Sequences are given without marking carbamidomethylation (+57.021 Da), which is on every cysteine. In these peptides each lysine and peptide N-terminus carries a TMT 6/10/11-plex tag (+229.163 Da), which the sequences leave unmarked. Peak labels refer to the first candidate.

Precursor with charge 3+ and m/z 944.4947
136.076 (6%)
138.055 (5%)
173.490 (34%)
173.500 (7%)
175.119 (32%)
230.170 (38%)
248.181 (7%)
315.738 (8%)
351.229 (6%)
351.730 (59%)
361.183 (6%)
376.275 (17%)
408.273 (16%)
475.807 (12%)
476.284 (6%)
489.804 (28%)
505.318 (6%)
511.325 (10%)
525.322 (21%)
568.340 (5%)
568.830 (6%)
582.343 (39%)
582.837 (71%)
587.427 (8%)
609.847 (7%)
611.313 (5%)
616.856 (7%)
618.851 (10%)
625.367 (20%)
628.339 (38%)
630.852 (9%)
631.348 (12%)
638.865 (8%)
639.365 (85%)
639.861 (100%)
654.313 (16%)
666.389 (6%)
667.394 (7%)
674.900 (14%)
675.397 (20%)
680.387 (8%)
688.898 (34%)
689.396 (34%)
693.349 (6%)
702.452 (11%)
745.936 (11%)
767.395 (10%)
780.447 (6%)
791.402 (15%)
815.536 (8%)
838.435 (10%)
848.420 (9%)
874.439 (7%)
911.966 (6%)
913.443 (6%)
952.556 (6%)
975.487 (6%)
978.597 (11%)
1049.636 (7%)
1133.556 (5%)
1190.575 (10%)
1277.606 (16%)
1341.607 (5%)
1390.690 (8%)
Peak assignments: 136.08 imm Y, 175.12 y1, 230.17 cleaved tag, 351.73 b2++, 361.18 y3, 408.27 b3++, 489.80 b4++, 525.32 b5++, 582.34 b6++, 587.43 b1, 611.31 y6-NH3, 628.34 y6, 630.85 b7-H2O++, 631.35 b7-NH3++, 639.86 b7++, 680.39 b8-H2O++, 689.40 b8++, 702.45 b2, 745.94 b9++, 780.45 b10-H2O++, 791.40 y7, 815.54 b3, 874.44 y8-CH4SO, 975.49 y9-CH4SO, 978.60 b4, 1049.64 b5, 1133.56 y11-CH4SO, 1190.58 y12-CH4SO, 1277.61 y13-CH4SO, 1341.61 y13, 1390.69 y14-CH4SO
Best hit: KDLYANN(+0.98)VLSGGTTM(+15.99)YPGIADR (about even, 40%) / KDLYANNVLSGGTTM(+15.99)YPGIADR isolated at M+1 (less likely, 30%) / KDLYAN(+0.98)NVLSGGTTM(+15.99)YPGIADR (less likely, 25%)

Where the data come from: The sample material stems from Sus scrofa domesticus. Conditions of this sample: strain: Large White; material: myocardial tissue. The digestion used trypsin. Instrument: Orbitrap Fusion; fragmentation: HCD.